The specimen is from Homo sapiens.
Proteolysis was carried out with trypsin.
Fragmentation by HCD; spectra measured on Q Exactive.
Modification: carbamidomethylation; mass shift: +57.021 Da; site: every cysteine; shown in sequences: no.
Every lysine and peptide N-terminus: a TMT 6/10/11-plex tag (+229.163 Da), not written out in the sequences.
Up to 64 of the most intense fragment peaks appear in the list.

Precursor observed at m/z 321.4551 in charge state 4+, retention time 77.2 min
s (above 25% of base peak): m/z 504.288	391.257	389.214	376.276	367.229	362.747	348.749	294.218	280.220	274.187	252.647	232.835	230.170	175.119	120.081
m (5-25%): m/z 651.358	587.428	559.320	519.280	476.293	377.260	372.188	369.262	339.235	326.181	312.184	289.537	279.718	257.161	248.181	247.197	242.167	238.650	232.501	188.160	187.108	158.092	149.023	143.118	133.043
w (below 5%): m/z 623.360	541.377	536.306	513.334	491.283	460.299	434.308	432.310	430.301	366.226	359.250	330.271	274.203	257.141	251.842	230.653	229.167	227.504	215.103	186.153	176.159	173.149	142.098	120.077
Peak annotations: 230.170 tag ion | 274.187 y2 | 294.218 b1++ | 391.257 b3++ | 389.214 y3 | 175.119 y1 | 362.747 b2++ | 242.167 b2+++ | 158.092 y1-NH3 | 257.161 y2-NH3 | 587.428 b1 | 559.320 y5 | 372.188 y3-NH3
Potential peptides:
1. KHGIDVR (confident, 99%)
Matched intensity: 41%
Bond coverage: 6 of 6
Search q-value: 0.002
Taxon: Homo sapiens
Measured neutral mass: 1281.791 Da
Residues the ladder does not order: none